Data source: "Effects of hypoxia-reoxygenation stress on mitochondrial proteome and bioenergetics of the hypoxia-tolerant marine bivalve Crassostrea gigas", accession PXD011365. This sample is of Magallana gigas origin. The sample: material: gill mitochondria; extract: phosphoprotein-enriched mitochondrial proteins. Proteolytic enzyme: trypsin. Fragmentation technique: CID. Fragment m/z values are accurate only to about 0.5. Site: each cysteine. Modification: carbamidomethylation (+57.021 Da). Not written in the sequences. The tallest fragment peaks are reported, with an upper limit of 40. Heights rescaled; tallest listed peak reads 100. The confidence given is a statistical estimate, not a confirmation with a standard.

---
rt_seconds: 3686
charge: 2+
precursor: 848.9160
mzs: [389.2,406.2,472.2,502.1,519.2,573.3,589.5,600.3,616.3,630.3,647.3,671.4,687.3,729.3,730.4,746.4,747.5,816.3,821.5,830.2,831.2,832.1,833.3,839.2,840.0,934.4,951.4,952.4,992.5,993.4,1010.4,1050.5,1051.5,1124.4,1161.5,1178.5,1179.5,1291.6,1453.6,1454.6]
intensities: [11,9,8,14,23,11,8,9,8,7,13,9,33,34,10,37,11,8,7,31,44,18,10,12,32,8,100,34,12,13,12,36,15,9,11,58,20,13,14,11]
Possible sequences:
#1 GNYAIQVTYNTNNPK | 99%
Modified residues: none
Elemental formula: C74H113N21O25
Calculated monoisotopic mass: 1695.8216 Da
Error: -2.5 ppm
Organism: Magallana gigas
Observed mass: 1695.817 Da
Fragment annotation: 951.4 [y8]; 1178.5 [y10]; 746.4 [b7]; 1050.5 [y9]; 952.4 [y8 M+1]; 729.3 [b7-NH3]; 687.3 [y6]; 840.0 [precursor-H2O^2+]; 519.2 [b5]; 1179.5 [y10 M+1]; 1051.5 [y9 M+1]; 502.1 [b5-NH3]; 1453.6 [b13]; 647.3 [b6]; 993.4 [b9-NH3]; 1291.6 [y11]; 1010.4 [b9]; 992.5 [b9-H2O]; 389.2 [b4-NH3]; 1161.5 [y10-NH3]; 1454.6 [b13 M+1]; 573.3 [y5]; 747.5 [b7 M+1]; 730.4 [b7-NH3 M+1]; 406.2 [b4]; 1124.4 [b10]; 934.4 [y8-NH3]; 472.2 [y4]; 630.3 [b6-NH3]